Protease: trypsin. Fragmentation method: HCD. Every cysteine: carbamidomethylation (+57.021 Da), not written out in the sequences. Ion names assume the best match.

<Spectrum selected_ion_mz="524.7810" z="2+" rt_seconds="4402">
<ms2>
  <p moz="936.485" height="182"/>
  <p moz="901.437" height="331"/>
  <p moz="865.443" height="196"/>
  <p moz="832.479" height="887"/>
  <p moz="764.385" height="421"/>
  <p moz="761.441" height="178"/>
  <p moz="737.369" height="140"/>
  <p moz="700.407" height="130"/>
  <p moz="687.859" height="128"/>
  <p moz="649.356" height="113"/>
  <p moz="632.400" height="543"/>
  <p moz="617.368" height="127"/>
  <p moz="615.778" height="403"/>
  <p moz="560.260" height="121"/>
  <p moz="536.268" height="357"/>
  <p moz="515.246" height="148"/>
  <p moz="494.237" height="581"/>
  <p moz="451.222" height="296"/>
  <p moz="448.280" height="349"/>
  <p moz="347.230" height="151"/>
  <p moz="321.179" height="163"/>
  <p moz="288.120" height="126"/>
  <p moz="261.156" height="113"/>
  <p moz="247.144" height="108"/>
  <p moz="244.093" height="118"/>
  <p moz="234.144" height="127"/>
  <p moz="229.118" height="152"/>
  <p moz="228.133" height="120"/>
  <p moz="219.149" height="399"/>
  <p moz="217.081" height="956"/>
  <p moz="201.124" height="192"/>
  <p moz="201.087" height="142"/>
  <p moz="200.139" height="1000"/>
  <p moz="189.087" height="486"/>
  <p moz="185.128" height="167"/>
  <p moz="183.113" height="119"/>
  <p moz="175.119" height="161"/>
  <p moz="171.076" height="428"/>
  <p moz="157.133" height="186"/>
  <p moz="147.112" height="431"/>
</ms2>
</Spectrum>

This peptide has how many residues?
10 residues long.

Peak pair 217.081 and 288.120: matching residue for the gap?
The spacing of 71.039 matches alanine (A), whose residue mass is 71.037.

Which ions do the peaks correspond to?
y1 (147.11), a2 (189.09), b2 (217.08), b3 (288.12), y3 (347.23), y4 (448.28), y6 (632.40), y7 (761.44), y8 (832.48)

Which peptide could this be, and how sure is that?
TDAEALTSLK, probability 99%
Probably mixed in: NLVESMHDISQSSK/3 at m/z 525.59, with b2 (228.13), y2 (234.14), y3 (321.18), y5 (536.27), y6 (649.36), y7 (764.39), y8 (901.44)